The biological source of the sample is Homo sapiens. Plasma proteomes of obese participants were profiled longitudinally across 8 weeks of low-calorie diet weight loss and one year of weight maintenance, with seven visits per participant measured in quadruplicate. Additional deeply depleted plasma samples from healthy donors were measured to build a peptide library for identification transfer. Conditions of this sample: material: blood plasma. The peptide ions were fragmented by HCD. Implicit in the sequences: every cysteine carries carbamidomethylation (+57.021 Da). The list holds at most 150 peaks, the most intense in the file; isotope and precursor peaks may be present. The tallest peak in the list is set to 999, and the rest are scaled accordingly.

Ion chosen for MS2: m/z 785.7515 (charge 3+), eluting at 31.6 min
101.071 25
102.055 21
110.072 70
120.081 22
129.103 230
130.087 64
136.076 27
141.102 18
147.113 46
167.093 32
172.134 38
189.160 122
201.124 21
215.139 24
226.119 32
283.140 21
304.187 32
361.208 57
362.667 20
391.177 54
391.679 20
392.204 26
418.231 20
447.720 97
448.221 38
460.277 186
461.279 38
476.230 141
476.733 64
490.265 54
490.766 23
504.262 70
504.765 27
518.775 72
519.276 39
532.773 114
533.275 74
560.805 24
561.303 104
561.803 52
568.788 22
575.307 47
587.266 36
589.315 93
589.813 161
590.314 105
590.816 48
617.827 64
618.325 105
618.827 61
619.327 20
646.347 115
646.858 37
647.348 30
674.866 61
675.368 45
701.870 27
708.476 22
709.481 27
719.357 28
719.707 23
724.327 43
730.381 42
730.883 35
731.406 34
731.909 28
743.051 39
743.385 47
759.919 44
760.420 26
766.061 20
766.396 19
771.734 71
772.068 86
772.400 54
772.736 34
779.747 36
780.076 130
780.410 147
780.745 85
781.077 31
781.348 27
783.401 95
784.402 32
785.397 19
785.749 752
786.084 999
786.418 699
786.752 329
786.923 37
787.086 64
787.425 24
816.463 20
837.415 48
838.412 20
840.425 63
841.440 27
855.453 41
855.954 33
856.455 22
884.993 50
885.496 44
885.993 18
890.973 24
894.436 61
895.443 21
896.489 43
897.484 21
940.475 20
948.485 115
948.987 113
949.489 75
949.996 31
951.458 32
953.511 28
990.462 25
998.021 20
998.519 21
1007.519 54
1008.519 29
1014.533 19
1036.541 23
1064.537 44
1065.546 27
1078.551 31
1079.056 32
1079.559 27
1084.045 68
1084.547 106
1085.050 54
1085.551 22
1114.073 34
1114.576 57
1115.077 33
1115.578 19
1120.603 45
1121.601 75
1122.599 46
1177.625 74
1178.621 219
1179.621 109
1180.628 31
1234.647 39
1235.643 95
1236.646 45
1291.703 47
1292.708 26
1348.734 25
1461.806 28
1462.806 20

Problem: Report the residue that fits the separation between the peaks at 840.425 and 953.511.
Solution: The distance between the peaks is 113.086, which fits the residue mass of leucine or isoleucine (L/I), 113.084.

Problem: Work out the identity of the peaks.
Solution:
y(3): 361.208
y(4): 418.231
y(8): 840.425
y(9): 953.511
y(11): 1178.621
y(11)²⁺: 589.813
y(12): 1235.643
y(12)²⁺: 618.325
y(13): 1348.734
y(13)²⁺: 674.866
y(14): 1461.806
y(14)²⁺: 731.406
y(15)²⁺: 759.919
y(16)²⁺: 816.463
y(17)²⁺: 884.993
y(20)²⁺: 1078.551
y(21)²⁺: 1114.073
y(21)³⁺: 743.051
b(5): 587.266
b(6): 724.327
b(6)²⁺: 362.667
b(7): 837.415
b(8): 894.436
b(8)²⁺: 447.720
b(9): 1007.519
b(9)²⁺: 504.262
b(10): 1120.603
b(10)²⁺: 560.805
b(11): 1177.625
b(11)²⁺: 589.315
b(13)²⁺: 701.870
b(19)²⁺: 998.021
y(10)-NH3: 1064.537
y(10)-NH3²⁺: 532.773
precursor-H2O³⁺: 779.747
precursor-NH3³⁺: 780.076
precursor³⁺: 785.749
internal PQ: 226.119
internal GPQ: 283.140
imm. Q: 101.071
imm. E: 102.055
imm. H: 110.072
b(8)²⁺ M+1: 448.221
b(9)²⁺ M+1: 504.765
y(10)-NH3²⁺ M+1: 533.275
y(11)²⁺ M+1: 590.314
y(11)²⁺ M+2: 590.816
y(12)²⁺ M+1: 618.827
y(12)²⁺ M+2: 619.327
y(13)²⁺ M+1: 675.368
y(14)²⁺ M+1: 731.909
y(21)³⁺ M+1: 743.385
y(15)²⁺ M+1: 760.420
precursor-NH3³⁺ M+1: 780.410
precursor-NH3³⁺ M+2: 780.745
precursor-NH3³⁺ M+3: 781.077
precursor³⁺ M+1: 786.084
precursor³⁺ M+2: 786.418
precursor³⁺ M+3: 786.752
b(7) M+1: 838.412
y(17)²⁺ M+1: 885.496
y(17)²⁺ M+2: 885.993
b(8) M+1: 895.443
b(19)²⁺ M+1: 998.519
b(9) M+1: 1008.519
y(10)-NH3 M+1: 1065.546
y(20)²⁺ M+1: 1079.056
y(20)²⁺ M+2: 1079.559
y(21)²⁺ M+1: 1114.576
y(21)²⁺ M+2: 1115.077
y(21)²⁺ M+3: 1115.578
y(11) M+1: 1179.621
y(11) M+2: 1180.628
y(12) M+1: 1236.646
y(14) M+1: 1462.806

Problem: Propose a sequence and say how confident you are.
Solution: KAEEEHLGILGPQLHADVGDKV
Estimated probability: 0.99